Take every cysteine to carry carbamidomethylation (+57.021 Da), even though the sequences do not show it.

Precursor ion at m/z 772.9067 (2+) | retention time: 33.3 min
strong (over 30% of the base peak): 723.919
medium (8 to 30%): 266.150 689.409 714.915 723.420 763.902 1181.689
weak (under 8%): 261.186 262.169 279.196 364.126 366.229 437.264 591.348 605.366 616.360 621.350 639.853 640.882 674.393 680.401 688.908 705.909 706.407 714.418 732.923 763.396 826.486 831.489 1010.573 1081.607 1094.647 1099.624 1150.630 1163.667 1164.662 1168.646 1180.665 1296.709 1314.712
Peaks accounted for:
  261.186 y2-H2O
  262.169 y2-NH3
  266.150 b3-H3PO4
  279.196 y2
  364.126 b3
  366.229 y3
  437.264 y4
  591.348 y11++
  621.350 y6
  640.882 y12++
  680.401 y13-H2O++
  689.409 y13++
  723.919 precursor-H3PO4++
  763.902 precursor-H2O++
  826.486 b8-H3PO4
  831.489 y8
  1010.573 b10-H3PO4
  1081.607 b11-H3PO4
  1094.647 y10
  1163.667 y11-H2O
  1164.662 y11-NH3
  1168.646 b12-H3PO4
  1181.689 y11
  1296.709 b13-H3PO4
Candidates:
1. S(ph)PVSTR(+6)PLPSASQK(+4) | 99%
Modifications: phosphorylation on S1, a heavy SILAC label on R6 and a SILAC label on K14; Chemical formula: C56[13C]6H104[2H]4N19O24P; Theoretical neutral mass: 1543.8005 Da; Error: -1.0 ppm; Share of listed intensity explained: 78%; Bonds covered: 9 of 13; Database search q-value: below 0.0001; From protein: Protein LSM14 homolog A (LSM14A, Q8ND56); Position in protein: 216-229; Stretches of unproven order: T5-R6, P7-L8, P9-S10, Q13-K14

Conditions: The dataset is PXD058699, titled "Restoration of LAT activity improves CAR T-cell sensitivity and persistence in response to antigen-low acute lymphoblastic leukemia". The specimen is from Homo sapiens. The sample: strain: Jurkat (CD22BBz CAR clone) co-incubated with NALM6; material: cells; time: 15 min co-incubation; extract: phosphopeptides (TiO2 and Fe-NTA enrichment); fraction: high pH fraction 5. The sample was digested using trypsin. Setup: Q Exactive HF-X, HCD.